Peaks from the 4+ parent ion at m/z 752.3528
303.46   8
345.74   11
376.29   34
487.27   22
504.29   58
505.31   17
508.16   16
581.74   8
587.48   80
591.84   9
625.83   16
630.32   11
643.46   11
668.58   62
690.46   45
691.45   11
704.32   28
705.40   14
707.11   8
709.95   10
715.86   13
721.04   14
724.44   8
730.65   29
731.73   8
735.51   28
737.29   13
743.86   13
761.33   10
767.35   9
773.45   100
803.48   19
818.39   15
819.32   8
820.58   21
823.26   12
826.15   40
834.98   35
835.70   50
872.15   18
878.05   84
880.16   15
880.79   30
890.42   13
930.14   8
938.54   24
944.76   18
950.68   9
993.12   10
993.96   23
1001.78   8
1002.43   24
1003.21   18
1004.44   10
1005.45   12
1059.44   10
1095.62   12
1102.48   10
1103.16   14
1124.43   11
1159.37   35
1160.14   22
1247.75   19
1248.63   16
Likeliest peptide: unassigned

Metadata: Origin (species): Homo sapiens. Sample conditions: material: cell line lysate. Protein digestion was performed with trypsin. Fragmentation by CID; spectra measured on Orbitrap Fusion. Fragments were measured at unit resolution, so match them within 0.5 m/z.